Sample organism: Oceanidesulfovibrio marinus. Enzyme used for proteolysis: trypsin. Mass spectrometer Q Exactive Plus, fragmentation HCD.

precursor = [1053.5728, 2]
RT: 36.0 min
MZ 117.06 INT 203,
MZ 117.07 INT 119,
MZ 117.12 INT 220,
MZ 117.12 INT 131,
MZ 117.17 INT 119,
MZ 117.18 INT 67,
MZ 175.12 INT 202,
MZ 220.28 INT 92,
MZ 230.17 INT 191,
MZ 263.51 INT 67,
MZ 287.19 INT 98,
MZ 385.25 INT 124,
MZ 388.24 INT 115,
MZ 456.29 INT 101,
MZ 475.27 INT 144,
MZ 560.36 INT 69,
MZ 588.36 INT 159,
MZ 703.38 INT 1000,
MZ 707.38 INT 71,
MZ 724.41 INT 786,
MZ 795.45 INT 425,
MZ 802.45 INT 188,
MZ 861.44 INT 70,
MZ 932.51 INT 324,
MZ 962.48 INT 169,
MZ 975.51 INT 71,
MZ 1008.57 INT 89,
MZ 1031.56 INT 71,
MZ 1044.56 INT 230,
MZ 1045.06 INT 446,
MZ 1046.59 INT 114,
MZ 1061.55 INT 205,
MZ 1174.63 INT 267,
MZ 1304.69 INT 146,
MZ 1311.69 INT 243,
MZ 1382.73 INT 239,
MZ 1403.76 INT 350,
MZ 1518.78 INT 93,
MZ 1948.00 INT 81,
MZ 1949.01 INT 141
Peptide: [+229.1629]-GTSLDVC[+57.0215]VLHAPGNAPIR [firm, 99%]
Chemical formula: C88[13C]4H153N26[15N]O27S | Theoretical neutral mass: 2105.1254 Da | Bonds covered: 14 of 17 | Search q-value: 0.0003 | From protein: Probable cytosol aminopeptidase (pepA, A0ABX6NJZ2) | Position in protein: 67-84 | Organism: Oceanidesulfovibrio marinus | Order not shown by the fragments: P12-N14, P16-I17
Fragment matches:
MZ 117.06 INT 203 "unassigned",
MZ 117.07 INT 119 "unassigned",
MZ 117.12 INT 220 "unassigned",
MZ 117.12 INT 131 "unassigned",
MZ 117.17 INT 119 "unassigned",
MZ 117.18 INT 67 "unassigned",
MZ 175.12 INT 202 "y1",
MZ 220.28 INT 92 "unassigned",
MZ 230.17 INT 191 "intact tag",
MZ 263.51 INT 67 "unassigned",
MZ 287.19 INT 98 "b1",
MZ 385.25 INT 124 "y3",
MZ 388.24 INT 115 "b2",
MZ 456.29 INT 101 "y4",
MZ 475.27 INT 144 "b3",
MZ 560.36 INT 69 "a4",
MZ 588.36 INT 159 "b4",
MZ 703.38 INT 1000 "b5",
MZ 707.38 INT 71 "y7-NH3",
MZ 724.41 INT 786 "y7",
MZ 795.45 INT 425 "y8",
MZ 802.45 INT 188 "b6",
MZ 861.44 INT 70 "b15^2+",
MZ 932.51 INT 324 "y9",
MZ 962.48 INT 169 "b7",
MZ 975.51 INT 71 "unassigned",
MZ 1008.57 INT 89 "unassigned",
MZ 1031.56 INT 71 "unassigned",
MZ 1044.56 INT 230 "precursor-H2O^2+",
MZ 1045.06 INT 446 "precursor-NH3^2+",
MZ 1046.59 INT 114 "unassigned",
MZ 1061.55 INT 205 "b8",
MZ 1174.63 INT 267 "b9",
MZ 1304.69 INT 146 "y12",
MZ 1311.69 INT 243 "b10",
MZ 1382.73 INT 239 "b11",
MZ 1403.76 INT 350 "y13",
MZ 1518.78 INT 93 "y14",
MZ 1948.00 INT 81 "unassigned",
MZ 1949.01 INT 141 "unassigned"